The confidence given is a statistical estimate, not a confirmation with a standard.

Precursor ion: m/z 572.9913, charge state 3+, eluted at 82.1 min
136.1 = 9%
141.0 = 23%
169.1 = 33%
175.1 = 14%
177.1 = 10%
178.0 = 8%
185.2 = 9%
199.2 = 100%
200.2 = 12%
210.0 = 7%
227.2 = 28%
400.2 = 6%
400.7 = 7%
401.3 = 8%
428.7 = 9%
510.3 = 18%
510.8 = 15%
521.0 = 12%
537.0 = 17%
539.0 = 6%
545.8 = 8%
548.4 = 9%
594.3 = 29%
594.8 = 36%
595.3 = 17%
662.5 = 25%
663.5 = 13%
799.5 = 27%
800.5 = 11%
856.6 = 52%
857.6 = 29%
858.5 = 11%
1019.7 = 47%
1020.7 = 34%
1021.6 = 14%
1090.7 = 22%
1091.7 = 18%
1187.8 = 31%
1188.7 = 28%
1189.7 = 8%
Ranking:
1. LIVGFPAYGHNFILR	almost certain, 99%
Elemental formula: C84H125N21O18; Calculated monoisotopic mass: 1715.9511 Da; Matched intensity: 70%; Bonds covered: 10 of 14; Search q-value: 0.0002; Observed mass: 1715.952 Da; Order not shown by the fragments: V3-F5
Explained peaks:
imm. Y 136.1
y1 175.1
a2 199.2
b2 227.2
y6^2 400.7
y3 401.3
y7^2 428.7
y8^2 510.3
y9^2 545.8
y4 548.4
y10^2 594.3
y5 662.5
y5 13C 663.5
y6 799.5
y6 13C 800.5
y7 856.6
y7 13C 857.6
y8 1019.7
y8 13C 1020.7
y9 1090.7
y9 13C 1091.7
y10 1187.8
y10 13C 1188.7

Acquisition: Digestion was done with trypsin. Method used for fragmentation: HCD. Low-resolution MS/MS; allow 0.5 m/z on fragment masses.